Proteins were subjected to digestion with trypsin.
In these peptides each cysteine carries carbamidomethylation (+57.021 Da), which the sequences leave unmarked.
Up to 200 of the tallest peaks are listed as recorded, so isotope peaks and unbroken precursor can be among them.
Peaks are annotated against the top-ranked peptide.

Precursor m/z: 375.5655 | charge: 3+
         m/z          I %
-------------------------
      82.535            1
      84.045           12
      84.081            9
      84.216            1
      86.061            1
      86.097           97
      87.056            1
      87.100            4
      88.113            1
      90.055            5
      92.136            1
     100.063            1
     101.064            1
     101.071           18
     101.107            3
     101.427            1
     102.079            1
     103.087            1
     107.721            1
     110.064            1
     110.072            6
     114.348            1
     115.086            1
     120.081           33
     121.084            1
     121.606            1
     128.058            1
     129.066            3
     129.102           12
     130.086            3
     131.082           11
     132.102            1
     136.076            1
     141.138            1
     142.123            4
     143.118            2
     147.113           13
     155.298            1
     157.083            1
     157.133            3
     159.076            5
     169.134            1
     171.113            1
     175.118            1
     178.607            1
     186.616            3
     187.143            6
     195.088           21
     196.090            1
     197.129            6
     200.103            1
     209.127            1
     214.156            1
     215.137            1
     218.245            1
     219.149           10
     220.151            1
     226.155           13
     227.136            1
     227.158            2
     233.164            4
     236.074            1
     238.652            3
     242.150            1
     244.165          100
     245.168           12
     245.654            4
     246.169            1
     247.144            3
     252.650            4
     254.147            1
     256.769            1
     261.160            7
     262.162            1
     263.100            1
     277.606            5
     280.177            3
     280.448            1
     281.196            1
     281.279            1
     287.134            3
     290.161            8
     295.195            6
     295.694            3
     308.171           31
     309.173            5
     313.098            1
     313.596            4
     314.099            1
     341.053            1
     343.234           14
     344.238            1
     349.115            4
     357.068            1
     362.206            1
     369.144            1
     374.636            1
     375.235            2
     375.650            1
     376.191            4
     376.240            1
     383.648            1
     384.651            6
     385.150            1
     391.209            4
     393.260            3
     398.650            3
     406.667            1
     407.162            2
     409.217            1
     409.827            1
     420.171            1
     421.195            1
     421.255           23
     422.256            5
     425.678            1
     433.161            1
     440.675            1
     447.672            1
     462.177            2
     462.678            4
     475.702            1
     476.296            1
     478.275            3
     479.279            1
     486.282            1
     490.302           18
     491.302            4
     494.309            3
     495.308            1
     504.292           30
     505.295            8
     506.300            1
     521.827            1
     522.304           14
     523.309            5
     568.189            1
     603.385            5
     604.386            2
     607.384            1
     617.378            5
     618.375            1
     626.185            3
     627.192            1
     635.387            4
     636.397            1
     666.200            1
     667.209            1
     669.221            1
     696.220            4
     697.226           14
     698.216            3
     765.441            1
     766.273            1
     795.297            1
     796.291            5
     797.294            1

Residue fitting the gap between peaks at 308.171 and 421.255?
The residue mass of leucine or isoleucine (L/I) is 113.084, which matches the gap of 113.084.

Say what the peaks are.
147.113  y1+ +K
244.165  y2+ +P
343.234  y3+ +V
490.302  y4+ +F
245.654  y4++
603.385  y5+ +L
195.088  b2+ +HG
308.171  b3+ +I
421.255  b4+ +L
522.304  b5+ +T
635.387  b6+ +L
129.102  y1-H2O+
130.086  y1-NH3+
226.155  y2-H2O+
227.136  y2-NH3+
290.161  b3-H2O+
504.292  b5-H2O+
252.650  b5-H2O++
617.378  b6-H2O+
280.177  a3+
393.260  a4+
494.309  a5+
143.118  internal-GI-CO
169.134  internal-VP-CO
171.113  internal-GI
187.143  internal-LT-CO
197.129  internal-VP
215.137  internal-LT
219.149  internal-FV-CO
233.164  internal-LF-CO
247.144  internal-FV
261.160  internal-LF
362.206  internal-TLF
84.081  imm(K-NH3)
86.097  imm(L/I)
101.107  imm(K)
110.072  imm(H)
120.081  imm(F)
87.100  imm(L/I) 13C
121.084  imm(F) 13C
196.090  b2+ 13C
220.151  internal-FV-CO 13C
227.158  y2-H2O+ 13C
245.168  y2+ 13C
246.169  y2+ 13C2
262.162  internal-LF 13C
309.173  b3+ 13C
344.238  y3+ 13C
422.256  b4+ 13C
491.302  y4+ 13C
495.308  a5+ 13C
505.295  b5-H2O+ 13C
506.300  b5-H2O+ 13C2
523.309  b5+ 13C
604.386  y5+ 13C

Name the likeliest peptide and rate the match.
HGILTLFVPK
ID confidence: 0.99

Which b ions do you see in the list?
b2, b3, b4, b5 and b6.